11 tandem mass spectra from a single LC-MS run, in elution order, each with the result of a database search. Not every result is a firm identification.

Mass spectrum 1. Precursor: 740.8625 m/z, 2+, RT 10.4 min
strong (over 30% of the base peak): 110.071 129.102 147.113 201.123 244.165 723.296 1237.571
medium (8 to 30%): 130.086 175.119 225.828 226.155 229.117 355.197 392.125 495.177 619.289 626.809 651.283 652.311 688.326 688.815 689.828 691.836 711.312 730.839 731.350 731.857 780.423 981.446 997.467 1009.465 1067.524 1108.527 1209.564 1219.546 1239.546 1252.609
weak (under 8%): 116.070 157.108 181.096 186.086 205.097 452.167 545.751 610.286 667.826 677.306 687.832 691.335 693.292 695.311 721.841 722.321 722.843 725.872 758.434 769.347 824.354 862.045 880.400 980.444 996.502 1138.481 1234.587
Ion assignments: 147.113 is y1; 244.165 is y2; 758.434 is y6; 996.502 is y8; 1067.524 is y9; 1252.609 is y11; 626.809 is y11++; 691.335 is y12++; 229.117 is b2; 723.296 is b7; 980.444 is b9; 1108.527 is b10; 1237.571 is b11; 619.289 is b11++; 667.826 is b12++; 129.102 is y1-H2O; 130.086 is y1-NH3; 226.155 is y2-H2O; 355.197 is y3-H2O; 1234.587 is y11-H2O; 545.751 is b10-H2O++; 1219.546 is b11-H2O; 610.286 is b11-H2O++; 201.123 is a2; 731.857 is parent-H2O++; 186.086 is int. GQ; 691.836 is y12++ 13C
Top candidate: VEGQATDEKKEPK with a sodium ion in place of a proton (+21.982 Da) (unlocalised) [90%]

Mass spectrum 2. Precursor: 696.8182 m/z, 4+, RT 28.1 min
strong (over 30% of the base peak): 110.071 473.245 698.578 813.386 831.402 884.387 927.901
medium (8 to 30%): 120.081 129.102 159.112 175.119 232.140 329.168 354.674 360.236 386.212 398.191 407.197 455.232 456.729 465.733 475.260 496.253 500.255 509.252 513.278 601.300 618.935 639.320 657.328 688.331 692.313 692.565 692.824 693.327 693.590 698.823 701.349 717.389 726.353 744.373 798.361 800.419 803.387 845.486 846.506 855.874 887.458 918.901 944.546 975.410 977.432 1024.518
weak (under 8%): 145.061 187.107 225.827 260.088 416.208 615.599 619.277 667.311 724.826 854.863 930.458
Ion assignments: 175.119 is y1; 513.278 is y5; 701.349 is y7; 800.419 is y8; 887.458 is y9; 1024.518 is y10; 667.311 is y13++; 724.826 is y14++; 798.361 is y15++; 855.874 is y16++; 884.387 is y17++; 927.901 is y18++; 618.935 is y18+++; 977.432 is y19++; 386.212 is b3; 473.245 is b4; 657.328 is b6; 329.168 is b6++; 744.373 is b7; 831.402 is b8; 416.208 is b8++; 930.458 is b9; 465.733 is b9++; 509.252 is b10++; 496.253 is y5-NH3; 918.901 is y18-H2O++; 455.232 is b4-H2O; 639.320 is b6-H2O; 726.353 is b7-H2O; 813.386 is b8-H2O; 407.197 is b8-H2O++; 456.729 is b9-H2O++; 692.313 is parent-H2O++++; 692.565 is parent-NH3++++; 145.061 is int. SG; 159.112 is int. SV-CO; 187.107 is int. SV; 260.088 is int. SGD; 110.071 is imm. H; 120.081 is imm. F
Top candidate: (+57.02)-RATSPSSSVSGDFDDGHHSVSTPGPSR [75%]

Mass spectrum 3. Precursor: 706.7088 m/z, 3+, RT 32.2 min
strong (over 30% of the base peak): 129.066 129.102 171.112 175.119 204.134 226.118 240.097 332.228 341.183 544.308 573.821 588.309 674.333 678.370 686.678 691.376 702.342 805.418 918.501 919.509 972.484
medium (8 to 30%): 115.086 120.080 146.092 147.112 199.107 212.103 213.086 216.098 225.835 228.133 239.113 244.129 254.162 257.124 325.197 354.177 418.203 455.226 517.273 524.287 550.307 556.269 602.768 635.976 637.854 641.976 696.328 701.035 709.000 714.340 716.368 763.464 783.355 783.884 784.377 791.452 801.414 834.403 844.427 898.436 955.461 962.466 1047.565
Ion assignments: 175.119 is y1; 418.203 is y3; 517.273 is y4; 588.309 is y5; 716.368 is y6; 844.427 is y7; 972.484 is y8; 254.162 is b2; 325.197 is b3; 550.307 is b5; 678.370 is b6; 791.452 is b7; 919.509 is b8; 1047.565 is b9; 524.287 is b9++; 573.821 is b10++; 637.854 is b11++; 955.461 is y8-NH3; 701.035 is parent-NH3+++; 354.177 is int. PQQ
Top candidate: RPAPQQIQQVQQQAVQN(+0.98)R [95%] or RPAPQQIQQVQQQAVQ(+0.98)NR [5%]
Mods: deamidation on N17 | Matched intensity: 30% | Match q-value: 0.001

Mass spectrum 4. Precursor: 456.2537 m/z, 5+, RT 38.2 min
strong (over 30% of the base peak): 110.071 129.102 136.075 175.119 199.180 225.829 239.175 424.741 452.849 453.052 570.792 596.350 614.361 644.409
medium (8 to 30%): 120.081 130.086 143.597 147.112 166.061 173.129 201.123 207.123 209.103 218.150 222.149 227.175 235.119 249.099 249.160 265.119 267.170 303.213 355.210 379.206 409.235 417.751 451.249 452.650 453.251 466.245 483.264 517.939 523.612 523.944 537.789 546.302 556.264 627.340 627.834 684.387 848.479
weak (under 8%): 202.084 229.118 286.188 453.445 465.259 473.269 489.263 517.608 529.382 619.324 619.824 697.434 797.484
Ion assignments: 175.119 is y1; 614.361 is y5; 848.479 is y7; 424.741 is y7++; 489.263 is y8++; 570.792 is y9++; 627.340 is y10++; 201.123 is b2; 596.350 is y5-H2O; 173.129 is a2; 452.650 is parent-NH3^5; 110.071 is imm. H; 136.075 is imm. Y; 452.849 is parent-NH3^5 13C; 453.052 is parent-NH3^5 13C2; 453.251 is parent-NH3^5 13C3
Top candidate: LSPSWNPKIIYEPHPQLTR via the M+1 peak [80%]

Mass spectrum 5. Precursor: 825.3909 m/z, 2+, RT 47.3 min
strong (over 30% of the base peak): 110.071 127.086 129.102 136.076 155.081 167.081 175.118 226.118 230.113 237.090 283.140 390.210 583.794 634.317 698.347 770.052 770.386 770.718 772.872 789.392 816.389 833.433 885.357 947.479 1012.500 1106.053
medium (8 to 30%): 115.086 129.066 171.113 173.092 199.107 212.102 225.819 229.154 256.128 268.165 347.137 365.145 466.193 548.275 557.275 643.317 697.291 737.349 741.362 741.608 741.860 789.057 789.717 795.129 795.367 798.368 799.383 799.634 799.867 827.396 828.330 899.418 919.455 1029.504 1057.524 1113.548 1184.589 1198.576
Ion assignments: 237.090 is y2; 365.145 is y3; 466.193 is y4; 199.107 is b2; 698.347 is b7; 899.418 is b9; 1012.500 is b10; 1113.548 is b11; 1184.589 is b12; 347.137 is y3-H2O; 171.113 is a2; 816.389 is parent-H2O++
Top candidate: TPVANQSSNLTATQMS [90%]
Mods: none | Matched intensity: 14% | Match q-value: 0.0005

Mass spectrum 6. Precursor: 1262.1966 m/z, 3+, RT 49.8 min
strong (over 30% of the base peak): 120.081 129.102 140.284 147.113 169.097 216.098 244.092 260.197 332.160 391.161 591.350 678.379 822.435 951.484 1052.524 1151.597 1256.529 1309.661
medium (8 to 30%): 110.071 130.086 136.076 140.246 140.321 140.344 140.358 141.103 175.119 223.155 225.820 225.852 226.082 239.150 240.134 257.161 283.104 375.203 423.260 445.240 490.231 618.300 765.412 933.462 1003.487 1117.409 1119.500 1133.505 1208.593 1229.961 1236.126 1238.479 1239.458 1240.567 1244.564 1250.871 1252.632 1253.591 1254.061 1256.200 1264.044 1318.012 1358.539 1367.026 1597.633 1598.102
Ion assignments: 147.113 is y1; 260.197 is y2; 423.260 is y3; 591.350 is y5; 678.379 is y6; 765.412 is y7; 822.435 is y8; 951.484 is y9; 1052.524 is y10; 1151.597 is y11; 1252.632 is y12; 1309.661 is y13; 244.092 is b2; 391.161 is b3; 490.231 is b4; 1003.487 is b9; 1117.409 is b20++; 1238.479 is b22++; 1367.026 is b25++; 1597.633 is b30++; 129.102 is y1-H2O; 130.086 is y1-NH3; 933.462 is y9-H2O; 226.082 is b2-H2O; 1229.961 is b22-NH3++; 1358.539 is b25-NH3++; 216.098 is a2; 1256.200 is parent-H2O+++; 1256.529 is parent-NH3+++; 141.103 is int. PA-CO; 169.097 is int. PA; 257.161 is int. QK; 283.104 is int. GQD(-18.01); 332.160 is int. PAY; 375.203 is int. FVQ; 120.081 is imm. F; 136.076 is imm. Y
Top candidate: NEFVQKGEADDEDDDEDGQD(-18.01)NQGTVTEGSSPAYLK [10%] or NEFVQKGEADDED(-18.01)DDEDGQDNQGTVTEGSSPAYLK [10%] or NEFVQKGEADDEDD(-18.01)DEDGQDNQGTVTEGSSPAYLK [10%] or NEFVQKGEADDEDDD(-18.01)EDGQDNQGTVTEGSSPAYLK [10%]

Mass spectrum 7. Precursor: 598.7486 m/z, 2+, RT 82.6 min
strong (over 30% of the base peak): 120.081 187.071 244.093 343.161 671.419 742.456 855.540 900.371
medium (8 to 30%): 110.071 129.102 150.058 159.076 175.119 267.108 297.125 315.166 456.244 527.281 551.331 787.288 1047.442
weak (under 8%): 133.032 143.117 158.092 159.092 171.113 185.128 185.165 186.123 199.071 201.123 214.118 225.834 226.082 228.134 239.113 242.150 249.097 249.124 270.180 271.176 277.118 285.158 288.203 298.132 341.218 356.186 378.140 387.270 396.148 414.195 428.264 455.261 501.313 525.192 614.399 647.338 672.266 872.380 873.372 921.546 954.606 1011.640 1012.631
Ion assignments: 150.058 is y1; 297.125 is y2; 267.108 is b2; 396.148 is b3; 525.192 is b4; 672.266 is b5; 787.288 is b6; 900.371 is b7; 1047.442 is b8; 249.097 is b2-H2O; 378.140 is b3-H2O; 239.113 is a2; 872.380 is a7; 110.071 is imm. H; 120.081 is imm. F
Top candidate: HEEEFDLFM [99%]
Mods: none | Matched intensity: 33% | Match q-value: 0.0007

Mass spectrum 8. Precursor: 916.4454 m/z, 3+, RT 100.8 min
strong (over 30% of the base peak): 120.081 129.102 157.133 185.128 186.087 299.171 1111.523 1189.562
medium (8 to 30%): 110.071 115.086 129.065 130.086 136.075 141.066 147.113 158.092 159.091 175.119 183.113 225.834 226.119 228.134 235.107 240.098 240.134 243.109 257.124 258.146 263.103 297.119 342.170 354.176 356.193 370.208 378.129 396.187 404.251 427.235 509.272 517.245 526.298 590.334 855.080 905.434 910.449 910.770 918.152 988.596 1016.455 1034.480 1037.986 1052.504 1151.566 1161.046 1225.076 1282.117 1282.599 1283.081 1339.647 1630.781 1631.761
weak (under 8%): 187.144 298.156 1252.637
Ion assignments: 147.113 is y1; 404.251 is y3; 590.334 is y4; 905.434 is y7; 1052.504 is y8; 1151.566 is y9; 1252.637 is y10; 1339.647 is y11; 1630.781 is y14; 1037.986 is y18++; 1111.523 is y19++; 1161.046 is y20++; 1189.562 is y21++; 1225.076 is y22++; 1282.117 is y23++; 185.128 is b2; 299.171 is b3; 370.208 is b4; 427.235 is b5; 526.298 is b6; 129.102 is y1-H2O; 130.086 is y1-NH3; 258.146 is y2-H2O; 1034.480 is y8-H2O; 509.272 is b6-NH3; 157.133 is a2; 910.449 is parent-H2O+++; 910.770 is parent-NH3+++; 129.065 is int. AG; 158.092 is int. AN-CO; 186.087 is int. AN; 228.134 is int. AGV; 235.107 is int. SF; 243.109 is int. NAG; 257.124 is int. ANA; 263.103 is int. FD; 378.129 is int. FDD; 120.081 is imm. F; 159.091 is imm. W
Top candidate: LANAGVFDDTLGSFSTVFGEEWKEK [99%]
Mods: none | Matched intensity: 74% | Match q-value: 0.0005

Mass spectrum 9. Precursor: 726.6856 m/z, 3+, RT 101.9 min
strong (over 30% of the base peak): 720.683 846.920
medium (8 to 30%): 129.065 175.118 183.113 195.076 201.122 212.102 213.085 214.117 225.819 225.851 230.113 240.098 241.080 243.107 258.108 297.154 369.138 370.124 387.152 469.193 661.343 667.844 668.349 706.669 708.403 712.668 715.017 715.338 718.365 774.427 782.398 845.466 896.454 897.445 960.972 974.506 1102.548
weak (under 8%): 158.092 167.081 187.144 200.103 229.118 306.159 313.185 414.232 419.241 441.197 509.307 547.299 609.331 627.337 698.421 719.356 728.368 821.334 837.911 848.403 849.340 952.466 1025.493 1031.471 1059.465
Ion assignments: no assignments
Top candidate: not identified

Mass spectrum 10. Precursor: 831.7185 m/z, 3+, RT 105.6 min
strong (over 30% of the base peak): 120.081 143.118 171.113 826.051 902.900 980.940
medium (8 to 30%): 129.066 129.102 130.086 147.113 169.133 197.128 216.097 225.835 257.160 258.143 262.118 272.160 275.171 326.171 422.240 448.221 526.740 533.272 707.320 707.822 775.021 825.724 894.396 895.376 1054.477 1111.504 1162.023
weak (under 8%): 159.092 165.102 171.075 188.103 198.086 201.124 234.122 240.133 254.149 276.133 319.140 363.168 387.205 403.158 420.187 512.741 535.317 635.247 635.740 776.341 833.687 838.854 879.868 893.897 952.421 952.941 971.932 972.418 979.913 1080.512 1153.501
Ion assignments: 147.113 is y1; 275.171 is y2; 422.240 is y3; 535.317 is y4; 1080.512 is y9; 902.900 is y15++; 980.940 is y17++; 1054.477 is y18++; 1111.504 is y19++; 1162.023 is y20++; 775.021 is y20+++; 171.113 is b2; 272.160 is b3; 533.272 is b5; 129.102 is y1-H2O; 130.086 is y1-NH3; 257.160 is y2-H2O; 258.143 is y2-NH3; 893.897 is y15-H2O++; 894.396 is y15-NH3++; 971.932 is y17-H2O++; 1153.501 is y20-NH3++; 254.149 is b3-H2O; 143.118 is a2; 825.724 is parent-H2O+++; 826.051 is parent-NH3+++; 169.133 is int. VP-CO; 188.103 is int. TN-CO; 197.128 is int. VP; 198.086 is int. TN-H2O; 201.124 is int. VT; 216.097 is int. TN; 234.122 is int. NF-CO; 262.118 is int. NF; 276.133 is int. FQ; 319.140 is int. NFG; 363.168 is int. TNF; 420.187 is int. TNFG; 120.081 is imm. F
Top candidate: AVTNFGVPVEVFDSEEAEIFQK plus a calcium ion in place of two protons (+37.947 Da), site not determined [90%]

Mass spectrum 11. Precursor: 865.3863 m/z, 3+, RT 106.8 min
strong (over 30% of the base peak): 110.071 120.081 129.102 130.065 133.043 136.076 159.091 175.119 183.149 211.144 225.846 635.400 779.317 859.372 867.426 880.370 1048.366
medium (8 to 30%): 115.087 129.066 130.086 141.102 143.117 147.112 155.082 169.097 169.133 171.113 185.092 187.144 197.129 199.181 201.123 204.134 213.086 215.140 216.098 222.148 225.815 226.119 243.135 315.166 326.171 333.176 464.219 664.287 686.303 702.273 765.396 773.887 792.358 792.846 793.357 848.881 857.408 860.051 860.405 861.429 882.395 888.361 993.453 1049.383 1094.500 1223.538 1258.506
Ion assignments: 147.112 is y1; 333.176 is y2; 464.219 is y3; 664.287 is y5; 779.317 is y6; 880.370 is y7; 993.453 is y8; 1094.500 is y9; 1223.538 is y10; 773.887 is y13++; 216.098 is b2; 702.273 is b7; 888.361 is b8; 1048.366 is b9; 1258.506 is b11; 129.102 is y1-H2O; 130.086 is y1-NH3; 315.166 is y2-H2O; 859.372 is parent-H2O+++; 133.043 is imm. C(cam); 159.091 is imm. W
Top candidate: NTGDADQWC(+57.02)PLLETLTDAEME(+57.02)K [40%]

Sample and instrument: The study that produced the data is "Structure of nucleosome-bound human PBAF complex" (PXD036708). Sample: Homo sapiens. Structural study of the recombinant 13-subunit human PBAF chromatin remodeling complex bound to an in vitro acetylated nucleosome in the ADP-BeF3 state. Cross-linking mass spectrometry of the PBAF-nucleosome complex supported cryo-EM model building; the three runs are repeat injections of one cross-linked sample. PBAF (expressed in Expi293F cells) mixed 1:1 with acetylated nucleosome plus ADP-BeF3, cross-linked with DSS, acetone precipitated, reduced, alkylated, trypsin digested, C18 desalted; EASY-nLC, Q Exactive DDA, pLink2 analysis. Recorded for this sample: strain: Expi293F; material: purified recombinant PBAF complex bound to acetylated nucleosome; treatment: DSS cross-linking with ADP-BeF3. Peptides were produced with trypsin as the protease. How were the spectra acquired? On Q Exactive, using HCD.